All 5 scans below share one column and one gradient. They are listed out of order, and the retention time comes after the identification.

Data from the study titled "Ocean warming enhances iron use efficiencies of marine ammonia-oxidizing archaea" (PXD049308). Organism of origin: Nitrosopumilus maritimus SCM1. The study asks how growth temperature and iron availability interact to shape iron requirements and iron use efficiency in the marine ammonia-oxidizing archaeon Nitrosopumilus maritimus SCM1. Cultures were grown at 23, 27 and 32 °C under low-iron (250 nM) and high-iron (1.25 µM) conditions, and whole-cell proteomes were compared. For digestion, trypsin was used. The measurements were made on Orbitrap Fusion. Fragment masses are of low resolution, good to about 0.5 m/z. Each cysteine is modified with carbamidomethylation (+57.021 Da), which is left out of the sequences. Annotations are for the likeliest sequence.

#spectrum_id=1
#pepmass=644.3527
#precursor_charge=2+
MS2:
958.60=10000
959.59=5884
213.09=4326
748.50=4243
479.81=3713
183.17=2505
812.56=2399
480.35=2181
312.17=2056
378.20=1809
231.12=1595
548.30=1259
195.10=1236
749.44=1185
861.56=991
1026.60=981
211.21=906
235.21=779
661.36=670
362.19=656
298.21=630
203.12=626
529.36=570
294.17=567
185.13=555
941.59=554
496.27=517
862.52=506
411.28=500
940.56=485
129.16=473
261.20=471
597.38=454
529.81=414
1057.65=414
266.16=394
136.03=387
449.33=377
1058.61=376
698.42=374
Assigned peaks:
mz,ion
129.16,y(1)-18
203.12,a(2)
213.09,b(2)-18
231.12,b(2)
261.20,y(2)
312.17,b(3)-18
362.19,y(3)
479.81,y(8)^2
529.36,y(9)^2
548.30,y(4)
661.36,y(5)
748.50,y(6)
749.44,y(6)+i
861.56,y(7)
862.52,y(7)+i
940.56,y(8)-18
941.59,y(8)-17
958.60,y(8)
959.59,y(8)+i
1057.65,y(9)
Top hit: ETVPISLWTNK - 0.99
tR = 32.3 min

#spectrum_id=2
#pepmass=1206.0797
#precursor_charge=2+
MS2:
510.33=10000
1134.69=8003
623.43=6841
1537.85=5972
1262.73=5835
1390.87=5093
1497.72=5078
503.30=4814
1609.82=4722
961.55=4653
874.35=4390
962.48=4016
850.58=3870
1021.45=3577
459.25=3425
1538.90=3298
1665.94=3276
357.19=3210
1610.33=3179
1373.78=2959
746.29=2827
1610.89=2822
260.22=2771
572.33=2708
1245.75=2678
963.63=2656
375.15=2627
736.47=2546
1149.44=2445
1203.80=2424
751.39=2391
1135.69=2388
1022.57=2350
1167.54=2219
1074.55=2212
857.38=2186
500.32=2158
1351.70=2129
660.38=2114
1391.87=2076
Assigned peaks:
mz,ion
260.22,y(2) or b(3)
357.19,b(4)-18
375.15,b(4)
503.30,b(5)
510.33,y(4)
623.43,y(5)
736.47,y(6)
746.29,b(7)
850.58,y(7)
857.38,b(8)-17
874.35,b(8)
963.63,y(8)
1021.45,b(9)
1022.57,b(9)+i
1134.69,y(10)
1135.69,y(10)+i
1149.44,b(10)
1245.75,y(11)-17
1262.73,y(11)
1373.78,y(12)-17
1390.87,y(12)
1391.87,y(12)+i
1537.85,y(13)
1538.90,y(13)+i
1665.94,y(14)
Top hit: DSGDQDQQFQQGNLNLLSYLK - 0.99
tR = 46.8 min

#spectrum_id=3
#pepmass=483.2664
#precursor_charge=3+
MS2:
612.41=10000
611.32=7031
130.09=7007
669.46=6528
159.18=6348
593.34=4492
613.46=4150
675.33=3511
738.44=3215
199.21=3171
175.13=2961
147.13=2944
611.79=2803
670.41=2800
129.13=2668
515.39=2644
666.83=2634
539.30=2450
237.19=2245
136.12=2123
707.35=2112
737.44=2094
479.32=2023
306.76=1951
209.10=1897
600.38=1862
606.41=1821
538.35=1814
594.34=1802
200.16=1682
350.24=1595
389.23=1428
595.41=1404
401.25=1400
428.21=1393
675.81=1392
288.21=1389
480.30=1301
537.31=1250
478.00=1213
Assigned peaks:
mz,ion
159.18,imm W
175.13,y(1)
209.10,a(2)
237.19,b(2)
288.21,y(2)
306.76,y(5)^2
350.24,b(3)
401.25,y(3)
428.21,y(7)^2
479.32,b(4)
515.39,y(4)
593.34,b(5)
594.34,b(5)+i
606.41,y(10)^2
612.41,y(5)
613.46,y(5)+i
669.46,y(6)
670.41,y(6)+i
Top hit: HVLENWGPNIIR - 0.99
tR = 28.7 min

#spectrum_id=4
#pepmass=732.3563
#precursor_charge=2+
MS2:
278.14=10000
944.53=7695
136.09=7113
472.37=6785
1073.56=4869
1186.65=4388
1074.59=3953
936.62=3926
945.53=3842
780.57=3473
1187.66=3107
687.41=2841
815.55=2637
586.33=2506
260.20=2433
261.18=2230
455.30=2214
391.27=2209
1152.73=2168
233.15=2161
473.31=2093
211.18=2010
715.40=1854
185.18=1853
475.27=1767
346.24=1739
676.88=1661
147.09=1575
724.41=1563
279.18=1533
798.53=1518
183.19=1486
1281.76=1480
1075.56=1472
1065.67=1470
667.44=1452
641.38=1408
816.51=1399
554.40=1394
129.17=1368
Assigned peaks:
mz,ion
129.17,y(1)-18
147.09,y(1)
260.20,y(2)
278.14,b(2)
391.27,b(3)
455.30,y(4)-17
472.37,y(4)
473.31,y(4)+i
586.33,y(5)
687.41,y(6)
798.53,y(7)-17
815.55,y(7)
816.51,y(7)+i
944.53,y(8)
945.53,y(8)+i
1073.56,y(9)
1074.59,y(9)+i
1186.65,y(10)
1187.66,y(10)+i
Top hit: YNLEEQTNPDLK - 0.99
tR = 15.9 min

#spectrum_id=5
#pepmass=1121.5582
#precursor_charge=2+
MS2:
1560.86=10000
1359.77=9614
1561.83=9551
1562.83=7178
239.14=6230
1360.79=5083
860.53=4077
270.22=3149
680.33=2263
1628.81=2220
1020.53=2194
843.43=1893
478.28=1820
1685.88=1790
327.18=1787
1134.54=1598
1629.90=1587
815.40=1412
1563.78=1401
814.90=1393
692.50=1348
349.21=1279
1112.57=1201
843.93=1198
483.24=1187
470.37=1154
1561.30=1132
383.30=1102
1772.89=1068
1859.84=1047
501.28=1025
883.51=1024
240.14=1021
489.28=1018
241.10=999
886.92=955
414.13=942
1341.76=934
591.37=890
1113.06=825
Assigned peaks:
mz,ion
270.22,b(3)
349.21,y(3)
383.30,b(4)
470.37,b(5)
478.28,y(4)
591.37,y(5)
680.33,y(12)^2
692.50,y(6)
814.90,y(15)^2
843.43,y(16)^2 or y(8)-17
860.53,y(8)
883.51,b(10)
886.92,y(17)^2
1020.53,y(9)
1112.57,prec-18^2
1134.54,y(10)
1341.76,y(12)-18
1359.77,y(12)
1360.79,y(12)+i
1628.81,y(15)
1629.90,y(15)+i
1685.88,y(16)
1772.89,y(17)
1859.84,y(18)
Top hit: GIVLSSGPGDPQNCPATIETTK - 0.99
tR = 21.9 min